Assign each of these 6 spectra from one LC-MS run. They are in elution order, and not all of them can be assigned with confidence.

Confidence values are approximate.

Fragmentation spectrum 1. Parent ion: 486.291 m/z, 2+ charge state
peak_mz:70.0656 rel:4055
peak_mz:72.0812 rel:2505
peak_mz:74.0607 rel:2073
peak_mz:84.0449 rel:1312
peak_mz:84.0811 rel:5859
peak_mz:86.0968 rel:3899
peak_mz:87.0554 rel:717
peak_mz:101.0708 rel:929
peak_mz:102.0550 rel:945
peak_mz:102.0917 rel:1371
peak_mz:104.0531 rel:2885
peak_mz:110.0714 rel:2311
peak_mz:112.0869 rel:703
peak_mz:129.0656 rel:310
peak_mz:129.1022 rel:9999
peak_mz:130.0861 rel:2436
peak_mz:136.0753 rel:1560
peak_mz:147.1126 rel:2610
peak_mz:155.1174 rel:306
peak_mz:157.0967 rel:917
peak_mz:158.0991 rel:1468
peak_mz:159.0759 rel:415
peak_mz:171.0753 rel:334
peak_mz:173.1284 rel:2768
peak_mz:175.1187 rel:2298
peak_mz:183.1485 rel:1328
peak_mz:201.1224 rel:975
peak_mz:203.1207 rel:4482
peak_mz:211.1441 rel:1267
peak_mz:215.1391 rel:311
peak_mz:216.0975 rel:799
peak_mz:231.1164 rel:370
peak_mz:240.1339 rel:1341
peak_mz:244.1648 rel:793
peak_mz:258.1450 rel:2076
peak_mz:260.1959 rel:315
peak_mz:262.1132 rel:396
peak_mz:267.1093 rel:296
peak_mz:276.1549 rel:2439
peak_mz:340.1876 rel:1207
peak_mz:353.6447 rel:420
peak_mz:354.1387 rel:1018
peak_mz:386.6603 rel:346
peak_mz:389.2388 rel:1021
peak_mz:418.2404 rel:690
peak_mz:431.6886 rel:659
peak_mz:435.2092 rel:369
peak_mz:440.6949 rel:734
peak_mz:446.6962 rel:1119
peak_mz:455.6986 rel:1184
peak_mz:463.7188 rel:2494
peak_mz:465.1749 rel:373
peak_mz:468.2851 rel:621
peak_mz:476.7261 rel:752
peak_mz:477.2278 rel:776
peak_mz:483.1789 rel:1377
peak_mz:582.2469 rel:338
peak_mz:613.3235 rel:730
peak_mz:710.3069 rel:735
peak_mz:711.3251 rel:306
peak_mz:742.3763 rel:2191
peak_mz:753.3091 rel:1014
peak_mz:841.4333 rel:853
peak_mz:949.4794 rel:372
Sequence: none found
Precursor neutral mass: 970.567 Da

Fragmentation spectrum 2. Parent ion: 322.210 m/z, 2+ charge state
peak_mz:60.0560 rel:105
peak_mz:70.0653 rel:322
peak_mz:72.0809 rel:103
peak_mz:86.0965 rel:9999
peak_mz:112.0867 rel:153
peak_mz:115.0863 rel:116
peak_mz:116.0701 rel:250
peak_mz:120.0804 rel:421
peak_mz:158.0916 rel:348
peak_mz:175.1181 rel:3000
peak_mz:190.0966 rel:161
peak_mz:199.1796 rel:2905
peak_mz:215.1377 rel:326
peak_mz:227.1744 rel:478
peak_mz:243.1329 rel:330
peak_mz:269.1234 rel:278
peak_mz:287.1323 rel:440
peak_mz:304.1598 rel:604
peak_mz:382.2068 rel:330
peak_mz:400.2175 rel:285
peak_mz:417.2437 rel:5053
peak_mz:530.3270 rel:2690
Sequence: none found
Precursor neutral mass: 642.405 Da

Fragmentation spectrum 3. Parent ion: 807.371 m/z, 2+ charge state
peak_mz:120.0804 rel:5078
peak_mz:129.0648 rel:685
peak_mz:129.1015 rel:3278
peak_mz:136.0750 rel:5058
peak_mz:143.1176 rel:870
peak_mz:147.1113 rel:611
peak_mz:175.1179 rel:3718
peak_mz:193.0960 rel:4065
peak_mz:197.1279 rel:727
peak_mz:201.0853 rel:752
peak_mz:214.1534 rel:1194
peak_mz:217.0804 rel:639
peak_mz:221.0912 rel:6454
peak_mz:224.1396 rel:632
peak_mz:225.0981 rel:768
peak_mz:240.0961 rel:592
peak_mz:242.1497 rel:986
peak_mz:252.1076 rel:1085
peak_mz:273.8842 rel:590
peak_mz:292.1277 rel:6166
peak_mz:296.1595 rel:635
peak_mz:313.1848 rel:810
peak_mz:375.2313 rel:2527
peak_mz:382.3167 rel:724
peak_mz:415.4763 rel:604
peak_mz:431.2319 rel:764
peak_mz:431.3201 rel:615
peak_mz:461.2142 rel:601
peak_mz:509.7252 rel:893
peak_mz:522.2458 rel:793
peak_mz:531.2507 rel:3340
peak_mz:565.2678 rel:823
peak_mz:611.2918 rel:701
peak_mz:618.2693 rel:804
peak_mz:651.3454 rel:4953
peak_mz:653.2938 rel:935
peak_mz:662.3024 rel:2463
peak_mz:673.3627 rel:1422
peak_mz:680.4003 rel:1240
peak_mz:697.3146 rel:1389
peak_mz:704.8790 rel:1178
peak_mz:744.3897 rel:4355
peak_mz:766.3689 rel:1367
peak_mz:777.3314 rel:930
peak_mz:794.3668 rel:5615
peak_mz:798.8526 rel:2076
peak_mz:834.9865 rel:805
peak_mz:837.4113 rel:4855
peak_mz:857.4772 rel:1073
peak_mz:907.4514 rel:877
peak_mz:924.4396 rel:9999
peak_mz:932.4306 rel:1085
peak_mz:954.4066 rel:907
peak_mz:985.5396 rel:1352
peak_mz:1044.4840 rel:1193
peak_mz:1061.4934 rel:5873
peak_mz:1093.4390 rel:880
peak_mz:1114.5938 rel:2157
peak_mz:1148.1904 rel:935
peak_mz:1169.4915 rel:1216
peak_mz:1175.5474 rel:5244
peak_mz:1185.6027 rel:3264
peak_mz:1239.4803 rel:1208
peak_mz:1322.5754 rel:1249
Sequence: unassigned
Precursor neutral mass: 1612.727 Da

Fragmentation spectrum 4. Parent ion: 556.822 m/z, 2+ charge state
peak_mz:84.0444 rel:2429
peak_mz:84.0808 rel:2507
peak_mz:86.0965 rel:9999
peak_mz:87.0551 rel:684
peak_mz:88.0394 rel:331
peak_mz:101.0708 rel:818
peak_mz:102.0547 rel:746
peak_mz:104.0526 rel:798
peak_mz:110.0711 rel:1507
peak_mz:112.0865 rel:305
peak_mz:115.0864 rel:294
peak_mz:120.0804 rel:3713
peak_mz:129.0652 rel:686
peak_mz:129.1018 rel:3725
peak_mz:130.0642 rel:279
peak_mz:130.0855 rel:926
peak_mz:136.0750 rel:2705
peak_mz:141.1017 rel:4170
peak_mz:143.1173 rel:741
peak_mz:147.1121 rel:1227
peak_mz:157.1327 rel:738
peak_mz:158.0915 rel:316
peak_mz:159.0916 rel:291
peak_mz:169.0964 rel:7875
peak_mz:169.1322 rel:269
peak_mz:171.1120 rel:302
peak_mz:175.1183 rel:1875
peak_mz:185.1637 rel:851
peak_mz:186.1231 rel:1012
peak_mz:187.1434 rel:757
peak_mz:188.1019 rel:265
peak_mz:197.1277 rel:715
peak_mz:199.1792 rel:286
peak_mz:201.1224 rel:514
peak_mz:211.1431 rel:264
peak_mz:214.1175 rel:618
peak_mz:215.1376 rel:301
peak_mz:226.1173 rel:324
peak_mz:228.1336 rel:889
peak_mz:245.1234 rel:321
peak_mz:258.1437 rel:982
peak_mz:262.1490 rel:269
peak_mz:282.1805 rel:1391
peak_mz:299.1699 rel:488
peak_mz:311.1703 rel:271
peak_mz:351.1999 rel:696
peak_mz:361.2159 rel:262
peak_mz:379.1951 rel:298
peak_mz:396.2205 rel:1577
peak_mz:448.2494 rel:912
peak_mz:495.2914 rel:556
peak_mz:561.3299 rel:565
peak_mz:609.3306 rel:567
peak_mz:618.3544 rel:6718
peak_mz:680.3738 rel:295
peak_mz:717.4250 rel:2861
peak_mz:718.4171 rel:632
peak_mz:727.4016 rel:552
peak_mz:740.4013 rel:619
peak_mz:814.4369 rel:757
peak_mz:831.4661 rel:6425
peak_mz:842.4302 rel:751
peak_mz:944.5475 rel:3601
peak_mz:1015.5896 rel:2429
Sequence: unknown
Precursor neutral mass: 1111.629 Da

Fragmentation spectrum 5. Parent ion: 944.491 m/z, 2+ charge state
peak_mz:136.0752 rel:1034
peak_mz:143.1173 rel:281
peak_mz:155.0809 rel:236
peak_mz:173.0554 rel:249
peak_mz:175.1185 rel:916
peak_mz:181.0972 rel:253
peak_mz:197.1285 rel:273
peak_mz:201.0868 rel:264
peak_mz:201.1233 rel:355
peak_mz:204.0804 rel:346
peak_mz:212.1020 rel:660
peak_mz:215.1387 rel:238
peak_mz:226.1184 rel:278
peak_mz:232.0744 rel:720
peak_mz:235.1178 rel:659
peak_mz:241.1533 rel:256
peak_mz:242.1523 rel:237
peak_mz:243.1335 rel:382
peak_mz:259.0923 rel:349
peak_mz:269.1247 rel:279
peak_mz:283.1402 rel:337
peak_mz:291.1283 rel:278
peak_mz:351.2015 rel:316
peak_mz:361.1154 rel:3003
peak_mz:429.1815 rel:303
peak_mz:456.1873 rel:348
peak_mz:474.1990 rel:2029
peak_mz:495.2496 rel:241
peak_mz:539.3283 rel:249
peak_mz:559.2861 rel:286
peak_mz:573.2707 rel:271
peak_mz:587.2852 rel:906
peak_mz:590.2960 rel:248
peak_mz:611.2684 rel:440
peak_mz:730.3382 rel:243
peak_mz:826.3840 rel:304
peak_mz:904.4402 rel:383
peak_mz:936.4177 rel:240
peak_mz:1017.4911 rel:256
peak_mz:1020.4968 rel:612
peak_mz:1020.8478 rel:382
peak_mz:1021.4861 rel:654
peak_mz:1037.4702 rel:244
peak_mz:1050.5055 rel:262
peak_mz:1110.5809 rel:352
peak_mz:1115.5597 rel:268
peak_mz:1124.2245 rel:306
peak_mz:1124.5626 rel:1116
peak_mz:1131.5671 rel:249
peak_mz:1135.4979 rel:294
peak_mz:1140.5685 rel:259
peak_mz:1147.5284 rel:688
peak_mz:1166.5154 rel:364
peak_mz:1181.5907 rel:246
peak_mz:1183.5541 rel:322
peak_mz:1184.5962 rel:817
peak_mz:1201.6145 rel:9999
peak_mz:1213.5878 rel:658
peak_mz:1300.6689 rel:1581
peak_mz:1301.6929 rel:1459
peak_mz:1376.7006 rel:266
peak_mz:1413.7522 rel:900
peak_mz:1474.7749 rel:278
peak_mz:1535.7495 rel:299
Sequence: not identified
Precursor neutral mass: 1886.967 Da

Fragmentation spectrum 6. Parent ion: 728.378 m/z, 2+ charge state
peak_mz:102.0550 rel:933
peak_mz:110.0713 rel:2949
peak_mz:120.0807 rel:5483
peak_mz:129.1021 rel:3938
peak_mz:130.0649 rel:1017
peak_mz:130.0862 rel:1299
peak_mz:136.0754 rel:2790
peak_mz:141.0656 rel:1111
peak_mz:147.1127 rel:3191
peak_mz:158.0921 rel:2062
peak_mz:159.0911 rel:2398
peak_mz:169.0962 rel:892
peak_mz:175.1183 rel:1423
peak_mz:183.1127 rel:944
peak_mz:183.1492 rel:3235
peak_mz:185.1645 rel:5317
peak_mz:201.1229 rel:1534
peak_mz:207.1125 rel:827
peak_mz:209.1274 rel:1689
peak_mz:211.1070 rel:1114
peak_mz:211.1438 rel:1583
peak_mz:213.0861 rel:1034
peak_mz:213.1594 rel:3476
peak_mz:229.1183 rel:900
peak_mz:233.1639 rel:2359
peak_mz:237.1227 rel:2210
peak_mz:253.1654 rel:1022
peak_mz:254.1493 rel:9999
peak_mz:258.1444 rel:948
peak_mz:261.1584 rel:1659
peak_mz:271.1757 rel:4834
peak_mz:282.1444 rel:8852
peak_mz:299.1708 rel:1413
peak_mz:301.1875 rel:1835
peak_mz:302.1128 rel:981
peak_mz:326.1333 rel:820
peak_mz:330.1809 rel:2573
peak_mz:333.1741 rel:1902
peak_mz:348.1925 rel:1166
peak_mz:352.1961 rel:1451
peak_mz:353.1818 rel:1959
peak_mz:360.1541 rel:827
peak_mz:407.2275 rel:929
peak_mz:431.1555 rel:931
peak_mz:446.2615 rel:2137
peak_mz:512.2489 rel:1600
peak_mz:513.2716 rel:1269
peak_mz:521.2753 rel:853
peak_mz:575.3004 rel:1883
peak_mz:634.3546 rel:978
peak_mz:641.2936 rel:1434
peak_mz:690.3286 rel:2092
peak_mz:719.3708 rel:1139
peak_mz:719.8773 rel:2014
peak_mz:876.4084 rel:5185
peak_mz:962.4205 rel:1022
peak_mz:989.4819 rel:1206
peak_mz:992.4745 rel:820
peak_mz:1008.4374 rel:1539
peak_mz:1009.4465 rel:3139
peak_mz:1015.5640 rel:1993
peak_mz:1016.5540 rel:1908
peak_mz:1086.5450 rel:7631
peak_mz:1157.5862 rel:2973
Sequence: not identified
Precursor neutral mass: 1454.741 Da

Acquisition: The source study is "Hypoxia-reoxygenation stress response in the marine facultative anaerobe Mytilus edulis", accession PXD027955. Sample: Mytilus edulis. The sample was digested using trypsin. MS used: Q Exactive.